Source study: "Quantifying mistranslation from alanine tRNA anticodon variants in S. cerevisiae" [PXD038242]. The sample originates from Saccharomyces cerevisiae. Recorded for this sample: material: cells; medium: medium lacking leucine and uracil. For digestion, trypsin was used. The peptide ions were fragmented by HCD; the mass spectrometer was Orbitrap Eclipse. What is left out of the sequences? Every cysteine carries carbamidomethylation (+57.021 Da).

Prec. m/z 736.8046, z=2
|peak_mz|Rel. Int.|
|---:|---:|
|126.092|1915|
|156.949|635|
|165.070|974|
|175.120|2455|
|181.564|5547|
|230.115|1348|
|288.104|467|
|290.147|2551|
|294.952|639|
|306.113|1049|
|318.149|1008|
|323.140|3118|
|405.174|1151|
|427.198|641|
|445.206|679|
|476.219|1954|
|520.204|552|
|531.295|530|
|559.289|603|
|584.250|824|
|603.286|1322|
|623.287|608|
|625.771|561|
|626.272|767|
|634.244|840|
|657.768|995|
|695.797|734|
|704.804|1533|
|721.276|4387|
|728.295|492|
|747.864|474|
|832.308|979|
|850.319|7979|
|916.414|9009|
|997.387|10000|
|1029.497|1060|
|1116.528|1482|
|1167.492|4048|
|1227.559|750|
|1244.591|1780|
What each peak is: 997.387 y8, 850.319 y7, 721.276 y6, 1167.492 y9, 290.147 y2, 175.120 y1, 476.219 b4, 126.092 imm. K(ac)-NH3, 704.804 precursor-CH4SO 2+, 405.174 y3, 306.113 b3, 318.149 M(+15.99)K(+42.01) internal, 657.768 y10 2+, 832.308 y7-H2O, 634.244 y5, 584.250 y9 2+, 626.272 y10-CH4SO 2+ isotope, 623.287 b5, 559.289 b5-CH4SO, 625.771 y10-CH4SO 2+, 520.204 y4, 728.295 precursor-NH3 2+, 288.104 b3-H2O
Peptide call: TGM(+15.99)K(+42.01)FESNDDDR
Probability: 99%
Mods: oxidation on M3 and acetylation on K4; Chemical formula: C58H89N17O26S; Calculated mass: 1471.5885 Da; Precursor mass error: +4.1 ppm; Matched intensity: 61%; Bonds covered: 10 of 11; Species: Saccharomyces cerevisiae; Precursor neutral mass: 1471.595 Da; Residues whose order the peaks leave open: T1-G2
Further peaks fit a co-eluting peptide: TQQSLPTDAQNDR (2+, m/z 737.35): 230.115 b2, 445.206 b4, 603.286 y5, 916.414 y8, 1029.497 y9, 1116.528 y10, 1244.591 y11